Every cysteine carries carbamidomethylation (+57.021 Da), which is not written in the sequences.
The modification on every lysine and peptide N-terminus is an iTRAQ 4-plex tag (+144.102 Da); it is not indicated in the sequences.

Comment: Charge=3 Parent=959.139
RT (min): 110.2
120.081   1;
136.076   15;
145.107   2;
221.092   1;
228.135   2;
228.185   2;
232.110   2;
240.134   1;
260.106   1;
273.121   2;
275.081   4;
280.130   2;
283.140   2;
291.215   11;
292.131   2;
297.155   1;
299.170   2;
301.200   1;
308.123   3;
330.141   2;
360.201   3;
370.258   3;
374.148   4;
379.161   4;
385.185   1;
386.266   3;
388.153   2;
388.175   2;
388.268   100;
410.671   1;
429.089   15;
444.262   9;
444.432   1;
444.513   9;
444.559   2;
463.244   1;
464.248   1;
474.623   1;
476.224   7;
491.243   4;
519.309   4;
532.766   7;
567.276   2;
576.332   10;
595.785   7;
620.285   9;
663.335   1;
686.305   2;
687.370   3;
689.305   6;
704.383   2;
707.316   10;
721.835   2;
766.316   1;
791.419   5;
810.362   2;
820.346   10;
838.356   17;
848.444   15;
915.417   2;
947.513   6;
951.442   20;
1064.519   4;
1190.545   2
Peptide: SQMESMLISGYALNCVVGSQGMPK
Probability: 99%
Runners-up: nothing close
PTMs: only the fixed ones; Calculated monoisotopic mass: 2874.3992 Da; Explained intensity: 75%; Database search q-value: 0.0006; Protein match: T-complex protein 1 subunit alpha (TCP1, P17987); Residues: 204-227; Species: Homo sapiens; Precursor neutral mass: 2874.395 Da; Residues whose order the peaks leave open: S1-Q2, S9-V16
Interpreted peaks:
y2	388.268
b7	951.442
b6	838.356
y7	848.444
Y immonium	136.076
y1	291.215
b6-H2O	820.346
y4	576.332
b5	707.316
b4	620.285
b5-H2O	689.305
y8	947.513
y6	791.419
y3	519.309
int(SGYA)	379.161
b3	491.243
int(NC)	275.081
b8	1064.519
int(NCV)	374.148
y2-H2O	370.258
y5-NH3	687.370
int(SGY)	308.123
b2	360.201
y5	704.383
int(QM-CO)	232.110
int(GYA)	292.131
int(GSQG)	330.141
int(LN)	228.135
int(ALN)	299.170
a6	810.362
int(GSQ)	273.121
int(GY)	221.092
int(QM)	260.106
a3	463.244

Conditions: The sample derives from Homo sapiens. The sample: strain: HCT116; material: cells; health: colorectal cancer; itraq mix: metastatic clone (116, 117) vs non-metastatic parent clone (114, 115). Digestion protease: trypsin. Analysis was carried out on LTQ Orbitrap Velos.